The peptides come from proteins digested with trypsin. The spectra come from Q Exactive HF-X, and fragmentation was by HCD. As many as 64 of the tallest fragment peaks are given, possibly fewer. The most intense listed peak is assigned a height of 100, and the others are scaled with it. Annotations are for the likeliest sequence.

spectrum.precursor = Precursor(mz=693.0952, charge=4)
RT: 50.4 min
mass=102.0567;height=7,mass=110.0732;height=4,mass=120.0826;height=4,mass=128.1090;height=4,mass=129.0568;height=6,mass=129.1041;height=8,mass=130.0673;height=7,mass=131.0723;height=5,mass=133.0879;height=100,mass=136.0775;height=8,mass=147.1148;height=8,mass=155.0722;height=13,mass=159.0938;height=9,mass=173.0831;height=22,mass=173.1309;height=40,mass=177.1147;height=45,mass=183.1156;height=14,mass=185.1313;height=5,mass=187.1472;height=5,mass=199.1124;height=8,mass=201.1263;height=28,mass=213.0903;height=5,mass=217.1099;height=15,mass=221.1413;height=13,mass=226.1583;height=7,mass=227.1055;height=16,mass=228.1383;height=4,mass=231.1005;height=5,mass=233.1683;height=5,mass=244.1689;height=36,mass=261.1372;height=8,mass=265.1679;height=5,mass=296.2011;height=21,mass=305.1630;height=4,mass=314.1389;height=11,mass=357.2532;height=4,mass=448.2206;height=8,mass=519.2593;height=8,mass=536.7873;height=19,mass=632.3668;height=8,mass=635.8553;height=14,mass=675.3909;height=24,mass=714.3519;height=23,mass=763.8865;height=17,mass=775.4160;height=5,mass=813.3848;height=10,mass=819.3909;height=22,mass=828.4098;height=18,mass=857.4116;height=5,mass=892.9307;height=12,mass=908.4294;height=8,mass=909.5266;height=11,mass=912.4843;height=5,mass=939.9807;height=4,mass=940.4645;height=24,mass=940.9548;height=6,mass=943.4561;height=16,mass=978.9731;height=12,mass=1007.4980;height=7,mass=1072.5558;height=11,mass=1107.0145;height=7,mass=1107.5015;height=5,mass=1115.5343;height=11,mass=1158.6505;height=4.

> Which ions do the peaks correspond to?
147.1148 [y1], 244.1689 [y2], 357.2532 [y3], 228.1383 [y6+++], 714.3519 [y12++], 763.8865 [y13++], 828.4098 [y14++], 892.9307 [y15++], 943.4561 [y16++], 978.9731 [y17++], 1115.5343 [y19++], 819.3909 [y21+++], 201.1263 [b2], 129.1041 [y1-H2O], 226.1583 [y2-H2O], 1107.0145 [y19-NH3++], 183.1156 [b2-H2O], 296.2011 [b3-H2O], 173.1309 [a2], 314.1389 [PES internal], 102.0567 [imm(E)], 110.0732 [imm(H)], 159.0938 [imm(W)]

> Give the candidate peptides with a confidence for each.
VTIPESWATEEVSEEERDTSHLPK
Chance of being right: 0.99
Alternatives: none found